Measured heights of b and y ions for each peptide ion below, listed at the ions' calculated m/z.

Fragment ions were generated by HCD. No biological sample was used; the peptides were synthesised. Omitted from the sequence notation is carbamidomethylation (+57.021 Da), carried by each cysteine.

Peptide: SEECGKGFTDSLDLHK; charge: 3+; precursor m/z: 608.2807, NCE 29
147.113 18 y(1)
217.082 100 b(2)
284.172 22 y(2)
313.187 3 y(5)(2+)
346.124 14 b(3)
356.703 12 y(6)(2+)
397.256 23 y(3)
414.217 8 y(7)(2+)
448.184 2 b(8)(2+)
464.740 9 y(8)(2+)
498.708 3 b(9)(2+)
506.155 4 b(4)
512.283 22 y(4)
556.222 5 b(10)(2+)
566.785 4 y(10)(2+)
625.367 16 y(5)
630.833 6 y(11)(2+)
659.344 30 y(12)(2+)
691.272 3 b(6)
712.399 34 y(6)
713.793 2 b(13)(2+)
739.359 63 y(13)(2+)
748.293 7 b(7)
803.880 87 y(14)(2+)
827.426 33 y(7)
838.865 2 b(15)(2+)
868.401 9 y(15)(2+)
895.361 14 b(8)
928.473 23 y(8)
996.409 2 b(9)
1075.542 3 y(9)
1111.436 3 b(10)
1132.563 18 y(10)
1198.468 2 b(11)
1317.680 2 y(12)
1426.579 1 b(13)

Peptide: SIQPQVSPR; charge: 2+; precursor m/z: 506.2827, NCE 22
175.119 1 y(1)
201.123 27 b(2)
272.172 4 y(2)
293.669 2 y(5)(2+)
329.182 40 b(3)
342.195 16 y(6)(2+)
359.204 14 y(3)
406.225 30 y(7)(2+)
426.235 1 b(4)
458.272 3 y(4)
462.767 1 y(8)(2+)
554.293 1 b(5)
586.331 2 y(5)
653.362 3 b(6)
683.383 100 y(6)
740.394 1 b(7)
811.442 16 y(7)

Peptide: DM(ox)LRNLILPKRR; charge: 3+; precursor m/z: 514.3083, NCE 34
166.114 2 y(2)(2+)
175.119 100 y(1)
263.070 10 b(2)
278.688 84 y(4)(2+)
323.652 7 b(5)(2+)
331.220 4 y(2)
335.230 26 y(5)(2+)
380.195 25 b(6)(2+)
391.772 5 y(6)(2+)
436.737 3 b(7)(2+)
448.314 7 y(7)(2+)
459.315 5 y(3)
505.335 23 y(8)(2+)
556.368 95 y(4)
646.298 16 b(5)
669.452 21 y(5)
683.903 10 b(11)(2+)
759.382 35 b(6)
872.466 24 b(7)
985.550 8 b(8)

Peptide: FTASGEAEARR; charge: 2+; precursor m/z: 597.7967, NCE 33
175.119 74 y(1)
249.123 60 b(2)
301.672 46 y(5)(2+)
394.704 16 y(7)(2+)
402.257 36 y(3)
438.220 27 y(8)(2+)
473.739 73 y(9)(2+)
524.263 100 y(10)(2+)
602.337 31 y(5)
731.379 9 y(6)
788.401 28 y(7)
875.433 43 y(8)
946.470 68 y(9)
1020.474 36 b(10)
1047.518 13 y(10)

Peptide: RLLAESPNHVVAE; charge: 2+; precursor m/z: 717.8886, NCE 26
148.060 1 y(1)
219.098 3 y(2)
318.166 2 y(3)
383.277 1 b(3)
417.234 2 y(4)
441.246 1 b(8)(2+)
454.314 1 b(4)
509.775 81 b(9)(2+)
554.293 2 y(5)
559.309 100 b(10)(2+)
583.356 5 b(5)
608.844 92 b(11)(2+)
644.362 44 b(12)(2+)
668.336 1 y(6)
670.388 4 b(6)
765.389 2 y(7)
852.421 2 y(8)
881.484 11 b(8)
981.464 1 y(9)
1018.543 5 b(9)
1052.501 1 y(10)
1117.611 3 b(10)
1165.585 1 y(11)

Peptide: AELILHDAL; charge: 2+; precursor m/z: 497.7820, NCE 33
132.102 15 y(1)
201.087 100 b(2)
203.139 2 y(2)
314.171 24 b(3)
318.166 1 y(3)
341.200 1 y(6)(2+)
396.716 1 b(7)(2+)
397.742 1 y(7)(2+)
427.255 5 b(4)
455.225 67 y(4)
540.339 1 b(5)
568.309 45 y(5)
677.398 1 b(6)
681.393 25 y(6)
792.425 8 b(7)
794.477 27 y(7)
863.462 4 b(8)
923.520 2 y(8)

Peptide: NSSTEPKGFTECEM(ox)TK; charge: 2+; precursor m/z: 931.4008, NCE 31
147.113 15 y(1)
202.082 44 b(2)
248.160 29 y(2)
289.114 6 b(3)
390.162 5 b(4)
395.196 20 y(3)
519.205 17 b(5)
672.302 66 y(11)(2+)
684.269 23 y(5)
734.306 7 b(13)(2+)
787.347 8 y(13)(2+)
813.312 8 y(6)
830.863 23 y(14)(2+)
874.379 20 y(15)(2+)
914.359 24 y(7)
948.442 7 b(9)
1061.428 7 y(8)
1118.449 46 y(9)
1178.532 14 b(11)
1343.597 100 y(11)

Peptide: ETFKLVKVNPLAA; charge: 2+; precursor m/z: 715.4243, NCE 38
161.092 28 y(2)
231.098 69 b(2)
274.176 13 y(3)
371.229 80 y(4)
378.166 14 b(3)
485.272 15 y(5)
506.261 30 b(4)
526.845 4 y(10)(2+)
530.313 18 b(9)(2+)
578.840 16 b(10)(2+)
584.340 9 y(6)
619.345 100 b(5)
635.382 7 b(11)(2+)
712.435 22 y(7)
718.413 82 b(6)
811.504 24 y(8)
846.508 11 b(7)
924.588 20 y(9)
945.577 21 b(8)
1052.683 11 y(10)
1059.620 25 b(9)

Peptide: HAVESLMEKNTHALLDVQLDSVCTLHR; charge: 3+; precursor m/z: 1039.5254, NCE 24
175.119 41 y(1)
209.103 65 b(2)
308.172 27 b(3)
312.178 20 y(2)
425.262 10 y(3)
437.214 19 b(4)
526.310 16 y(4)
637.330 18 b(6)
664.343 12 y(11)(2+)
686.340 29 y(5)
689.333 20 b(12)(2+)
724.851 50 b(13)(2+)
768.371 15 b(7)
781.393 73 b(14)(2+)
785.409 10 y(6)
837.935 72 b(15)(2+)
870.459 16 y(15)(2+)
872.441 51 y(7)
895.449 96 b(16)(2+)
897.413 12 b(8)
944.983 99 b(17)(2+)
987.468 66 y(8)
1009.012 100 b(18)(2+)
1025.508 29 b(9)
1046.534 17 y(18)(2+)
1065.554 53 b(19)(2+)
1100.552 47 y(9)
1110.581 28 y(19)(2+)
1123.068 71 b(20)(2+)
1166.584 19 b(21)(2+)
1216.118 22 b(22)(2+)
1228.610 64 y(10)
1240.599 34 b(11)
1240.623 34 y(21)(2+)
1296.133 11 b(23)(2+)
1297.165 10 y(22)(2+)
1327.679 38 y(11)
1340.681 9 y(23)(2+)
1346.657 11 b(24)(2+)
1403.199 16 b(25)(2+)
1405.202 19 y(24)(2+)
1442.706 47 y(12)
1448.695 10 b(13)
1454.736 47 y(25)(2+)
1471.729 13 b(26)(2+)
1555.790 22 y(13)

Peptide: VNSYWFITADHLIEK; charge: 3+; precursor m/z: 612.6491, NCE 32
147.113 21 y(1)
214.119 72 b(2)
276.155 22 y(2)
301.151 23 b(3)
320.195 4 y(5)(2+)
377.708 2 y(6)(2+)
389.239 15 y(3)
413.227 5 y(7)(2+)
463.751 20 y(8)(2+)
502.324 14 y(4)
520.293 14 y(9)(2+)
593.827 23 y(10)(2+)
639.382 32 y(5)
650.293 3 b(5)
686.867 29 y(11)(2+)
754.409 20 y(6)
768.398 8 y(12)(2+)
797.362 3 b(6)
811.914 9 y(13)(2+)
825.446 36 y(7)
868.936 5 y(14)(2+)
926.494 100 y(8)
1039.578 60 y(9)
1186.647 46 y(10)
1372.726 13 y(11)